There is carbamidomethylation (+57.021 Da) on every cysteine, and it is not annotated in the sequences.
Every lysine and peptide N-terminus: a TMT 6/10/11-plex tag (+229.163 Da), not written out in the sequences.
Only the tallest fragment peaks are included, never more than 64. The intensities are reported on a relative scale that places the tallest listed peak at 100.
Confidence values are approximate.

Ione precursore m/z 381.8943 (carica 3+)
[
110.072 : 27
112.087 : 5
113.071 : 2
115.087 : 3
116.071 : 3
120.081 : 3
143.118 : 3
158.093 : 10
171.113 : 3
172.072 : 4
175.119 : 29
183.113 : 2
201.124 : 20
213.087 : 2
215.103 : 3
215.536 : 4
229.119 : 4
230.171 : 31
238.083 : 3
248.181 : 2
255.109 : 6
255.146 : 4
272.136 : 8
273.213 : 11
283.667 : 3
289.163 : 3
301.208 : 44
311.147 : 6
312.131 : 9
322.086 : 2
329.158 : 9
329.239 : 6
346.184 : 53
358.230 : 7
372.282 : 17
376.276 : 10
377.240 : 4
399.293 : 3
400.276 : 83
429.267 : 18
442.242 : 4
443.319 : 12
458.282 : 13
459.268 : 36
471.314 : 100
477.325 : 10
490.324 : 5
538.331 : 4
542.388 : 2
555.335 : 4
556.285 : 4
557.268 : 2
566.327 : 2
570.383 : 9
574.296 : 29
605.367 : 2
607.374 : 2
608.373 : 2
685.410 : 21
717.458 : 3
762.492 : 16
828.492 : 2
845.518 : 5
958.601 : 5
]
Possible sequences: {"AVAVDLGNR": "confident, 99%"}
PTMs: only the fixed ones
Elemental formula: C46[13C]4H87N14[15N]O15
Calculated mass: 1142.6611 Da
Intensity explained: 73%
Cleavages seen: 8 of 8
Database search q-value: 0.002
From protein: Polyribonucleotide nucleotidyltransferase 1, mitochondrial (PNPT1, Q8TCS8)
Position in protein: 46-54
Identified fragments: 471.314 (b3), 400.276 (b2), 346.184 (y3), 301.208 (b1), 459.268 (y4), 230.171 (cleaved tag), 574.296 (y5), 175.119 (y1), 685.410 (b5), 201.124 (internal-DL-CO), 372.282 (a2), 443.319 (a3), 273.213 (a1), 158.093 (y1-NH3), 329.158 (y3-NH3), 570.383 (b4), 272.136 (y2-NH3), 112.087 (Imm-R-NH3), 556.285 (y5-H2O), 172.072 (internal-GN), 229.119 (internal-DL), 442.242 (y4-NH3), 143.118 (internal-VA-CO), 289.163 (y2), 215.103 (internal-VD), 171.113 (internal-VA), 542.388 (a4), 557.268 (y5-NH3)

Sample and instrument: The sample was obtained from Homo sapiens. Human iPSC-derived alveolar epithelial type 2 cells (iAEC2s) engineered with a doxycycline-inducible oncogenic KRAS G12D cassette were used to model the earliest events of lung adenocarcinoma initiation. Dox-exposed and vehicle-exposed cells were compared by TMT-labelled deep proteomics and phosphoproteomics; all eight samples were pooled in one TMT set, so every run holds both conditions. Experimental condition: strain: iPSC line with NKX2-1 GFP and SFTPC tdTomato reporters; material: iPSC-derived alveolar epithelial type 2 cells; genotype: doxycycline-inducible KRAS G12D in AAVS1; extract: whole proteome; tmt mix: doxycycline vs vehicle. Proteins were subjected to digestion with trypsin. Source instrument: Q Exactive HF-X. Peaks come from MaxQuant's processed lists, in which most multiply charged fragments are given as 1+.